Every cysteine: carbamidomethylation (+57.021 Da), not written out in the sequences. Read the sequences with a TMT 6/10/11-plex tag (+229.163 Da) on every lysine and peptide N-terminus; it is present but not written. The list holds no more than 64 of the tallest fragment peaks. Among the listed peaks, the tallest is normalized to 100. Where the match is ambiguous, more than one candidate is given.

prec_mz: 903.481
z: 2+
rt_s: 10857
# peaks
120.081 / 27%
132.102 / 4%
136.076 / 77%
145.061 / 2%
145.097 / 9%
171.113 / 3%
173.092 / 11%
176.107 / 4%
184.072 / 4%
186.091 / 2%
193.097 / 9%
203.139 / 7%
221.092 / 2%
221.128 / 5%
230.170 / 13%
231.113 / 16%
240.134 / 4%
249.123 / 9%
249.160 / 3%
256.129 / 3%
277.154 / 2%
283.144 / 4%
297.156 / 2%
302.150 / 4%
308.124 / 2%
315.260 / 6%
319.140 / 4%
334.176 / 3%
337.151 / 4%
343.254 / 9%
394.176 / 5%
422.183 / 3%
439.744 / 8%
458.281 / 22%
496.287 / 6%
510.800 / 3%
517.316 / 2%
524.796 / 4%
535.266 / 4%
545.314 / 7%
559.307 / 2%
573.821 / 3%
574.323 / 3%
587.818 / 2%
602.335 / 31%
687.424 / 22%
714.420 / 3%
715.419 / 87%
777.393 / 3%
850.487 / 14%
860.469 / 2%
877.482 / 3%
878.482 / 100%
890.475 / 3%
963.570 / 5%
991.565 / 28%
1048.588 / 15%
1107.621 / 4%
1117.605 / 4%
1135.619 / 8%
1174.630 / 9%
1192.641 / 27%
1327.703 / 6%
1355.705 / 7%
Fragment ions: y1 +I (132.102), y2 +A (203.139), b1 +I (343.254), b2 +D (458.281), b3 +S (545.314), b4 +G (602.335), b5 +L (715.419), b6 +Y (878.482), b7 +L (991.565), b8 +G (1048.588), b9 +S (1135.619), b10 +G (1192.641), b11 +Y (1355.705), b6-H2O (860.469), b9-H2O (1117.605), b10-H2O (1174.630), a1 (315.260), a3 (517.316), a5 (687.424), a6 (850.487), a7 (963.570), a9 (1107.621), a11 (1327.703), SG internal (145.061), TA-CO internal (145.097), GL internal (171.113), TA internal (173.092), GY-CO internal (193.097), GY internal (221.092), FT-CO internal (221.128), FT-H2O internal (231.113), FT internal (249.123), LY-CO internal (249.160), LY internal (277.154), SGY internal (308.124), GLY internal (334.176), imm(F) (120.081), imm(Y) (136.076), cleaved tag (230.170)
Sequences that fit:
* IDSGLYLGSGYFTAI [0.99]
Molecular formula: C82[13C]4H129N16[15N]O25 | Bond coverage: 13 of 14 | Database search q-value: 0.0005 | Species: Homo sapiens | Termini: one end was not made by the enzyme | Order not shown by the fragments: F12-T13

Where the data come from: Sampled organism(s): Homo sapiens. Sample details: material: lung tissue; clinical group: never-smoker lung adenocarcinoma without EGFR or ALK alteration; extract: tryptic peptides, high-pH reversed-phase fraction, global proteome; fraction: 11. Proteins were digested with trypsin. MS instrument: Q Exactive | fragmentation: HCD.